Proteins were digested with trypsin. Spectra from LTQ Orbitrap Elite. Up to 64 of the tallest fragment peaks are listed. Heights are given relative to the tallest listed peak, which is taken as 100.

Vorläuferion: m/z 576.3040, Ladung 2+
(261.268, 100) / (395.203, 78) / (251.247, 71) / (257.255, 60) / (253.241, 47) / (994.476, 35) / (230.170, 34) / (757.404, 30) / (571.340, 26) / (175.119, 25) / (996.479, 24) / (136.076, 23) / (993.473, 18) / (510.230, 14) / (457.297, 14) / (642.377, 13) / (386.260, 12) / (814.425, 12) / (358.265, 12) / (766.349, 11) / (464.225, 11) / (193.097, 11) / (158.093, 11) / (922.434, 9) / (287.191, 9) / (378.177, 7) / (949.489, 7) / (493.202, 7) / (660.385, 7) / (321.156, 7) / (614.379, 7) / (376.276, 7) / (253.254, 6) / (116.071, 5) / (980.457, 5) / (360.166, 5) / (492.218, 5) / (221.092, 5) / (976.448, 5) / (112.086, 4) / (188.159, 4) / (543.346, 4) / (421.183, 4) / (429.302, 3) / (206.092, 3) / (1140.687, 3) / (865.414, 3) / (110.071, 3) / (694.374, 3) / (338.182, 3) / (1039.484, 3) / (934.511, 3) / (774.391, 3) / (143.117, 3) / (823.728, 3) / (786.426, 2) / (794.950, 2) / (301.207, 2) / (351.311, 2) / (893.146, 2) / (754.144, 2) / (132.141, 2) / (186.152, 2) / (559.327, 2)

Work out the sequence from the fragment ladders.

Precursor: m/z 576.3040; charge: 2+; neutral mass: 1150.593 Da.

y series | from C-terminus | start H2O + H+ (19.018):
y1 175.119: +156.101 = R
y2 338.182: +163.063 = Y
y3 395.203: +57.021 = G
y4 510.230: +115.027 = perhaps D
y(n) 766.349: +256.119 = perhaps Q + Q
y(n) 865.414: +99.065 = V
What is left from the last y ion to MH+: 286.19 = G with the terminal +229.16

We read the b series from the N-terminus, starting from a proton (1.007):
b1 287.191: +286.184 = G with the terminal +229.16
b2 386.260: +99.069 = V
b3 457.297: +71.037 = A
b4 571.340: +114.043 = N
b5 642.377: +71.037 = A
b6 757.404: +115.027 = perhaps D
b7 814.425: +57.021 = G
Remainder from the last b ion to MH+ minus water: 319.17 = a gap, perhaps R + Y

These steps get as far as [TMT6plex]-GVANA{115.027}GYR, leaving the gaps open.

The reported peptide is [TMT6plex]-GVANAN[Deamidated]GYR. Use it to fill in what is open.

N[Deamidated] weighs 115.027, for the gap of 115.027.
The whole peptide comes to 1150.593 Da, against 1150.593 measured.

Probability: 0.99
Peak annotations: 112.086 = Imm-R-NH3 | 136.076 = Imm-Y | 158.093 = y1-NH3 | 175.119 = y1 | 230.170 = cleaved tag | 287.191 = b1 | 321.156 = y2-NH3 | 338.182 = y2 | 358.265 = a2 | 378.177 = y3-NH3 | 386.260 = b2 | 395.203 = y3 | 429.302 = a3 | 457.297 = b3 | 492.218 = y4-H2O | 493.202 = y4-NH3 | 510.230 = y4 | 543.346 = a4 | 571.340 = b4 | 614.379 = a5 | 642.377 = b5 | 757.404 = b6 | 766.349 = y7 | 786.426 = a7 | 814.425 = b7 | 865.414 = y8